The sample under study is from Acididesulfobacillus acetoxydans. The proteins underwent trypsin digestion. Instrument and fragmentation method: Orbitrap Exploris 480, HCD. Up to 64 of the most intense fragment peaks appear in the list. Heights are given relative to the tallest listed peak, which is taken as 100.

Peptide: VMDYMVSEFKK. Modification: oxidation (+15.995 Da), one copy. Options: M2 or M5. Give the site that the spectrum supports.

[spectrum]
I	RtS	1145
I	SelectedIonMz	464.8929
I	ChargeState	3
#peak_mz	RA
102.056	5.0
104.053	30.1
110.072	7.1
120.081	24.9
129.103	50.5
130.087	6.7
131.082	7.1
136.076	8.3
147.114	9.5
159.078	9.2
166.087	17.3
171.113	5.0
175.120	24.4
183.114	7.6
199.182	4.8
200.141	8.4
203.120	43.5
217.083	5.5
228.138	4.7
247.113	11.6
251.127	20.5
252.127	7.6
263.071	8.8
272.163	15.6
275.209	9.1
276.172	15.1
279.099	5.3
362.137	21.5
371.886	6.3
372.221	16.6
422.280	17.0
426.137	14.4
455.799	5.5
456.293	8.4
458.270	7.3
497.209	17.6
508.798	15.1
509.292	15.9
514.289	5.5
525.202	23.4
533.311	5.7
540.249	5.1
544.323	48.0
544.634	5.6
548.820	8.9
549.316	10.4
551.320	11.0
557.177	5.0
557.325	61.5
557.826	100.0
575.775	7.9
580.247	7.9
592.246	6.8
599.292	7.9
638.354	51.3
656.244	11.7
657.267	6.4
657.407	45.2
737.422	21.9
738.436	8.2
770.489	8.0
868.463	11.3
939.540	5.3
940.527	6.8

Fits M2, not M5: b2 at 247.113, b3 at 362.137 and b4 at 525.202. It is on M2, making the peptide VM[Oxidation]DYMVSEFKK.

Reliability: high
Identified fragments:
- 102.056: imm E
- 104.053: imm M
- 120.081: imm F
- 129.103: y1-H2O
- 130.087: y1-NH3
- 136.076: imm Y
- 147.114: y1
- 183.114: b2-CH4SO
- 247.113: b2
- 275.209: y2
- 362.137: b3
- 422.280: y3
- 426.137: int M[Oxidation]DY
- 497.209: a4
- 525.202: b4
- 533.311: y4-H2O
- 551.320: y4
- 557.177: int M[Oxidation]DYM
- 592.246: b5-CH4SO
- 638.354: y5
- 656.244: b5
- 737.422: y6
- 868.463: y7